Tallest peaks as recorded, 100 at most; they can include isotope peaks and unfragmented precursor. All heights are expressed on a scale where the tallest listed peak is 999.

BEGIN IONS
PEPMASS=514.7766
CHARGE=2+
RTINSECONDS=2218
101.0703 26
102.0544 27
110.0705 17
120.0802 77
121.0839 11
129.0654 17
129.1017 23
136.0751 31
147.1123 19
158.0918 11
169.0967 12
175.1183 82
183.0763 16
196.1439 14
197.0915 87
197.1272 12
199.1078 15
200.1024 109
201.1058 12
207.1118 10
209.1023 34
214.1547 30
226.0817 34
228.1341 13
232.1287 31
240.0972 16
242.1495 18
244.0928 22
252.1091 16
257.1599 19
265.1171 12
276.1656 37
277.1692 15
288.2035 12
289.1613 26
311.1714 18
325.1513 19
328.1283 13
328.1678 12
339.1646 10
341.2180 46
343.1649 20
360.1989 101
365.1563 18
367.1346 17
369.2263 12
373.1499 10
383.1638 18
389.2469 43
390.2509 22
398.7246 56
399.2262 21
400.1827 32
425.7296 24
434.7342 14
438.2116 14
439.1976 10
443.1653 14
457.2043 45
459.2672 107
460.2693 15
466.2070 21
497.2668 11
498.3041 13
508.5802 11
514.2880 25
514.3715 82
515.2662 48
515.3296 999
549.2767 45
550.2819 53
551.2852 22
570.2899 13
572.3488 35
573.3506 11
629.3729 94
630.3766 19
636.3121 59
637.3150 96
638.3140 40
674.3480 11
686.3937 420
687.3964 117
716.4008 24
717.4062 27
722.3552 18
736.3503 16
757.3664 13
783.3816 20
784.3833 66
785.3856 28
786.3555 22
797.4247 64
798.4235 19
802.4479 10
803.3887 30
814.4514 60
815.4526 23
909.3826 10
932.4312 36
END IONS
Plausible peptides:
* [+42.0106]-TAQGGLVANR	0.99
Monoisotopic mass: 1027.5411 Da
Intensity explained: 37%
Bond coverage: 8 of 9
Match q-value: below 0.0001
Order taken from the database: T1-A2
Assignments: Imm-Q (101.0703), y1-NH3 (158.0918), y1 (175.1183), b2-H2O (197.0915), internal AQ (200.1024), internal AQ iso1 (201.1058), internal GGL (228.1341), y2 (289.1613), b3-H2O (325.1513), internal GLVA (341.2180), b3 (343.1649), y3 (360.1989), b4 (400.1827), y9-NH3++ (434.7342), b5-H2O (439.1976), b5 (457.2043), y4 (459.2672), y4 iso1 (460.2693), b6 (570.2899), y5 (572.3488), y5 iso1 (573.3506), y6 (629.3729), y6 iso1 (630.3766), y7 (686.3937), y7 iso1 (687.3964), y8-NH3 (797.4247), y8-NH3 iso1 (798.4235), y8 (814.4514), y8 iso1 (815.4526)

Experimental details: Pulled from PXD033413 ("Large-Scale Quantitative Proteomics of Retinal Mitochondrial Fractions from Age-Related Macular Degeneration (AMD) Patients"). This sample is of Homo sapiens origin. Experimental condition: material: retinal pigment epithelium, organelle-enriched fraction; clinical group: early AMD (Minnesota Grading System stage 2). Digest: trypsin. Instrument: Orbitrap Fusion Lumos.